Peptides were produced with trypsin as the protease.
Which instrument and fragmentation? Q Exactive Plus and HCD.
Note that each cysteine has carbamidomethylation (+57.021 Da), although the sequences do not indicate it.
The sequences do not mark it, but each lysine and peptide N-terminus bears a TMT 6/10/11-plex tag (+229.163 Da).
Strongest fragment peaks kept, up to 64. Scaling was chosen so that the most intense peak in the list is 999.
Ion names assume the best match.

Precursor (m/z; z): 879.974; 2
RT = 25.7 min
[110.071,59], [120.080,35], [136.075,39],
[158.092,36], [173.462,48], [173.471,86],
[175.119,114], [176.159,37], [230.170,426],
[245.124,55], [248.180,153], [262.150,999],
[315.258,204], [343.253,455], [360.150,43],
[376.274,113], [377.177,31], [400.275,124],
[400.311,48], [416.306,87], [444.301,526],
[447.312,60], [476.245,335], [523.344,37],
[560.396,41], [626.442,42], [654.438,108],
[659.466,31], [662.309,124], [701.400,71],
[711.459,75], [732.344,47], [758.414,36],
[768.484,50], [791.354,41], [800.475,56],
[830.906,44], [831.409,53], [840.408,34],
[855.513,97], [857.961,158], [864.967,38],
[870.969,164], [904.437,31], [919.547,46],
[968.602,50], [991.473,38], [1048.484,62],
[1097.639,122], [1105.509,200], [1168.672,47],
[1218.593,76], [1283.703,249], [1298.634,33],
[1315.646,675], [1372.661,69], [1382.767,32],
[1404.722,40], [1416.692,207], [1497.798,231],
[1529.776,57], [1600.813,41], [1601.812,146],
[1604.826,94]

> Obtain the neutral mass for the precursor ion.
Neutral mass = 2 × (m/z − 1.00728) = 1757.933 Da.

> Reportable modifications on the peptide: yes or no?
Modifications to report: none.

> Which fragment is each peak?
{"y1": 175.119, "y2": 262.150, "y3": 377.177, "y4": 476.245, "y6": 662.309, "y7": 791.354, "y8": 904.437, "y9": 991.473, "y10": 1048.484, "y11": 1105.509, "y12": 1218.593, "y13": 1315.646, "y14": 1416.692, "b1": 343.253, "b2": 444.301, "b4": 654.438, "b5": 711.459, "b6": 768.484, "b7": 855.513, "b8": 968.602, "b9": 1097.639, "b10": 1168.672, "b11": 1283.703, "b12": 1382.767, "b13": 1497.798, "y1-NH3": 158.092, "y2-NH3": 245.124, "y3-NH3": 360.150, "b3-H2O": 523.344, "a1": 315.258, "a2": 416.306, "a4": 626.442, "parent-H2O^2+": 870.969, "tag ion": 230.170}

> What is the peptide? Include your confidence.
LTPLGGSLEADVDSR (secure, 99%)